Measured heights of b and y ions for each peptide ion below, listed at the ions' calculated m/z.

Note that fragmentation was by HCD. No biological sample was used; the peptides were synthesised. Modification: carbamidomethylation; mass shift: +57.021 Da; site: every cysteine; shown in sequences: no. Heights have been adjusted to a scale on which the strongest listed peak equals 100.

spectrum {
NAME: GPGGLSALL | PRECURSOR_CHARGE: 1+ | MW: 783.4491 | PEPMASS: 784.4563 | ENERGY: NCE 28
155.08 | 5 b2,
212.10 | 11 b3,
245.19 | 8 y2,
269.12 | 15 b4,
316.22 | 1 y3,
382.21 | 92 b5,
403.26 | 5 y4,
469.24 | 38 b6,
516.34 | 4 y5,
540.28 | 100 b7,
573.36 | 2 y6,
630.38 | 1 y7,
653.36 | 99 b8,
727.43 | 5 y8
}

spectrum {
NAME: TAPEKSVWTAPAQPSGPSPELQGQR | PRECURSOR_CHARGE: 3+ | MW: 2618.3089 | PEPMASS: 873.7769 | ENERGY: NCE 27
173.09 | 7 b2,
175.12 | 5 y1,
360.20 | 9 y3,
414.22 | 7 y7 2+,
450.23 | 2 b8 2+,
488.26 | 8 y4,
506.26 | 5 y9 2+,
534.78 | 11 y10 2+,
536.28 | 2 b10 2+,
578.29 | 4 y11 2+,
584.80 | 2 b11 2+,
601.34 | 6 y5,
614.31 | 2 b6,
626.82 | 80 y12 2+,
684.35 | 3 b13 2+,
690.85 | 3 y13 2+,
713.38 | 7 b7,
730.38 | 2 y6,
732.88 | 2 b14 2+,
774.89 | 25 y15 2+,
810.41 | 7 y16 2+,
827.44 | 26 y7,
899.46 | 36 b8,
914.47 | 6 y8,
1000.51 | 7 b9,
1011.52 | 24 y9,
1068.54 | 20 y10,
1071.55 | 32 b10,
1155.58 | 12 y11,
1239.64 | 6 b12,
1252.63 | 100 y12,
1367.70 | 15 b13,
1380.69 | 3 y13,
1451.72 | 3 y14,
1548.78 | 2 y15,
1608.80 | 2 b16,
1906.94 | 2 y18
}

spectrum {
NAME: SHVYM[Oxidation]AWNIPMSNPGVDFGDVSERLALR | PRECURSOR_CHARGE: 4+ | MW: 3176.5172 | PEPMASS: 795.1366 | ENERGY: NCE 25
175.12 | 4 y1,
225.10 | 4 b2,
324.17 | 3 b3,
446.19 | 6 b7 2+,
487.23 | 2 b4,
503.22 | 11 b8 2+,
544.29 | 7 y15 3+,
559.76 | 16 b9 2+,
608.28 | 2 b10 2+,
631.85 | 6 y11 2+,
634.27 | 2 b5,
687.35 | 34 y19 3+,
689.36 | 6 y12 2+,
705.30 | 10 b6,
725.04 | 5 y20 3+,
738.89 | 3 y13 2+,
767.40 | 9 y14 2+,
815.93 | 29 y15 2+,
872.95 | 8 y16 2+,
891.38 | 5 b7,
916.47 | 14 y17 2+,
940.44 | 3 b25 3+,
943.57 | 3 y8,
981.99 | 6 y18 2+,
1005.42 | 21 b8,
1030.52 | 100 y19 2+,
1087.06 | 5 y20 2+,
1118.51 | 16 b9,
1144.08 | 3 y21 2+,
1167.52 | 2 b21 2+,
1262.69 | 2 y11
}

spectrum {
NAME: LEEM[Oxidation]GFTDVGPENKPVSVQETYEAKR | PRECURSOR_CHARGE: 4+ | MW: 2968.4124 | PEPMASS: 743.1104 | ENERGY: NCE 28
175.12 | 23 y1,
243.13 | 100 b2,
303.21 | 5 y2,
333.68 | 10 y5 2+,
372.18 | 36 b3,
374.25 | 16 y3,
384.21 | 16 y6 2+,
448.73 | 9 y7 2+,
503.29 | 23 y4,
512.76 | 14 y8 2+,
519.21 | 16 b4,
550.29 | 8 y14 3+,
576.23 | 7 b5,
605.81 | 12 y10 2+,
625.66 | 25 y16 3+,
644.67 | 64 y17 3+,
655.34 | 21 y11 2+,
666.36 | 39 y5,
677.69 | 41 y18 3+,
703.87 | 50 y12 2+,
716.03 | 27 y19 3+,
749.71 | 60 y20 3+,
767.40 | 36 y6,
767.91 | 8 y13 2+,
817.74 | 53 y22 3+,
824.94 | 13 y14 2+,
866.76 | 14 y23 3+,
889.46 | 11 y15 2+,
896.45 | 42 y7,
909.77 | 20 y24 3+,
937.98 | 42 y16 2+,
966.49 | 82 y17 2+,
1016.03 | 15 y18 2+,
1024.51 | 25 y8,
1038.44 | 12 b9,
1073.54 | 12 y19 2+,
1124.07 | 11 y20 2+,
1210.61 | 9 y10,
1226.11 | 10 y22 2+,
1406.73 | 7 y12
}

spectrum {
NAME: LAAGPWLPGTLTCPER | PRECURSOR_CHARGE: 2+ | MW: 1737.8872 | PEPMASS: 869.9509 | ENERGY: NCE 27
175.12 | 2 y1,
401.21 | 3 y3,
561.24 | 3 y4,
572.29 | 3 y10 2+,
596.32 | 11 b6,
709.40 | 14 b7,
713.86 | 6 y12 2+,
742.37 | 3 y13 2+,
777.89 | 2 y14 2+,
813.41 | 3 y15 2+,
933.45 | 3 y8,
1030.50 | 100 y9,
1143.58 | 9 y10,
1329.66 | 4 y11,
1426.71 | 5 y12
}

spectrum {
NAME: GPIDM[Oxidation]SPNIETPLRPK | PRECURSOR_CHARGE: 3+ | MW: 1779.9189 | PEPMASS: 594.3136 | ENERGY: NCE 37
147.11 | 2 y1,
155.08 | 49 b2,
244.17 | 10 y2,
268.17 | 7 b3,
305.71 | 26 y5 2+,
356.23 | 4 y6 2+,
383.19 | 7 b4,
400.27 | 8 y3,
477.29 | 1 y8 2+,
513.35 | 15 y4,
530.23 | 7 b5,
534.31 | 1 y9 2+,
582.84 | 7 y10 2+,
610.40 | 100 y5,
617.26 | 14 b6,
626.36 | 2 y11 2+,
699.87 | 1 y12 2+,
711.45 | 58 y6,
714.31 | 2 b7,
757.39 | 1 y13 2+,
828.36 | 23 b8,
840.49 | 38 y7,
941.44 | 3 b9,
953.58 | 9 y8,
1067.62 | 4 y9,
1070.48 | 1 b10,
1164.67 | 8 y10,
1251.71 | 3 y11
}